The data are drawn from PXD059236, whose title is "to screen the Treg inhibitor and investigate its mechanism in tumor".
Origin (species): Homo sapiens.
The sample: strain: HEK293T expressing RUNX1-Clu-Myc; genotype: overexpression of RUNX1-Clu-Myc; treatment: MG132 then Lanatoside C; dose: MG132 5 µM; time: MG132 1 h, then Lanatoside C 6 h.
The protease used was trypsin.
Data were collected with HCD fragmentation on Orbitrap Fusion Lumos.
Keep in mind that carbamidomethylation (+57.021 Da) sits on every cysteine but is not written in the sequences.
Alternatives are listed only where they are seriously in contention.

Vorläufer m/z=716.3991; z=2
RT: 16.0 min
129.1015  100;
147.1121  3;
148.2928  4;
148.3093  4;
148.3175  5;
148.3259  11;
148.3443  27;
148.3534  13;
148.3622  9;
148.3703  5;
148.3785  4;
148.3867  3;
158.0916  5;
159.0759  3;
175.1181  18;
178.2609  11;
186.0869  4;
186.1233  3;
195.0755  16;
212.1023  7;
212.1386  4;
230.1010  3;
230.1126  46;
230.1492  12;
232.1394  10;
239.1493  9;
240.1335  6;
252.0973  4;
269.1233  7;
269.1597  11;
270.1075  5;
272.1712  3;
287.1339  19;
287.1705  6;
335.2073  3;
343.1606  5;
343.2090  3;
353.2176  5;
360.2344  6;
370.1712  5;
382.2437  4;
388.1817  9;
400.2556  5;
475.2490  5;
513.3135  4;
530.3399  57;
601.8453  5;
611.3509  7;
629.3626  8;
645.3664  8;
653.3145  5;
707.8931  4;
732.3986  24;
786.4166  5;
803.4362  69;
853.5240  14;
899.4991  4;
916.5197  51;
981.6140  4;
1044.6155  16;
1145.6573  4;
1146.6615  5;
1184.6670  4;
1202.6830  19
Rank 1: TQGTKIASDGLKGR - 99%
Formula: C59H106N20O21
Theoretical neutral mass: 1430.7841 Da
Precursor mass error: -0.3 ppm
Matched intensity: 62%
Bonds covered: 11 of 13
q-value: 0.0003
Source protein: Small ribosomal subunit protein eS1 (RPS3A, P61247)
Position in protein: 52-65
Organism: Homo sapiens
Explained peaks: y8 (803.4362); y5 (530.3399); y9 (916.5197); b2 (230.1126); y7 (732.3986); y12 (1202.6830); b3 (287.1339); y1 (175.1181); y10 (1044.6155); internal TK (230.1492); internal GTK-H2O (269.1597); y2 (232.1394); b4 (388.1817); y6 (645.3664); b6 (629.3626); b3-H2O (269.1233); b6-H2O (611.3509); b2-H2O (212.1023); y3 (360.2344); internal GTK (287.1705); y12++ (601.8453); internal GTKI (400.2556); b3-NH3 (270.1075); y11 13C (1146.6615); y1-NH3 (158.0916); b4-H2O (370.1712); internal TK-H2O (212.1386); y11 (1145.6573); y9-NH3 (899.4991); y5-NH3 (513.3135); internal QG (186.0869); y12-H2O (1184.6670); y3-NH3 (343.2090); internal GT (159.0759); internal KG (186.1233)